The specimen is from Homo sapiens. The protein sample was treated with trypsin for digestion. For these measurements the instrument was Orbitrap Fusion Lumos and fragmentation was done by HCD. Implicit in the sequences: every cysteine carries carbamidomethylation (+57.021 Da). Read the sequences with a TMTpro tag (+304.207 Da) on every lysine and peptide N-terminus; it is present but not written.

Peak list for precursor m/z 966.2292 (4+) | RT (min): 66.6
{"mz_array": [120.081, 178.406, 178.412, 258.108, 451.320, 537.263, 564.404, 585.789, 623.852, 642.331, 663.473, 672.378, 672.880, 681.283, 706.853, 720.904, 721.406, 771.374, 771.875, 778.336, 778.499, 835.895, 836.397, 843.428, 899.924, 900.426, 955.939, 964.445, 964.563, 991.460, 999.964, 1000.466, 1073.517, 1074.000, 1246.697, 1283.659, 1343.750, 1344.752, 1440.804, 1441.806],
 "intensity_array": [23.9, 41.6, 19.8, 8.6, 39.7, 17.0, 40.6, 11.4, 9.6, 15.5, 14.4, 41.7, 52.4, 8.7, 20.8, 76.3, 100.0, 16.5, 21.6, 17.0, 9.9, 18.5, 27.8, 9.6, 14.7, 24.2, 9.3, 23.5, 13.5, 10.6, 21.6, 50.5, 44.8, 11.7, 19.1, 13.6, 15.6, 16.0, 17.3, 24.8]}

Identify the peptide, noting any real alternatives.
TAHNDTEPIEEEQEAFFEPPPGQGEDVLK
Probability correct: 99%

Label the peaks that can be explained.
451.32 = y1 +K, 564.40 = y2 +L, 663.47 = y3 +V, 778.50 = y4 +D, 964.56 = y6 +GE, 1246.70 = y9 +PGQ, 623.85 = y9 2+, 1343.75 = y10 +P, 672.38 = y10 2+, 1440.80 = y11 +P, 720.90 = y11 2+, 843.43 = b5, 1073.52 = b7 +TE, 537.26 = b7 2+, 585.79 = b8 2+ +P, 1283.66 = b9 +I, 642.33 = b9 2+, 706.85 = b10 2+ +E, 771.37 = b11 2+ +E, 835.90 = b12 2+ +E, 899.92 = b13 2+ +Q, 964.45 = b14 2+ +E, 999.96 = b15 2+ +A, 955.94 = b14-NH3 2+, 991.46 = b15-NH3 2+, 258.11 = int EQ, 120.08 = Imm-F, 672.88 = y10 2+ M+1, 721.41 = y11 2+ M+1, 771.88 = b11 2+ M+1, 836.40 = b12 2+ M+1, 900.43 = b13 2+ M+1, 1000.47 = b15 2+ M+1, 1344.75 = y10 M+1, 1441.81 = y11 M+1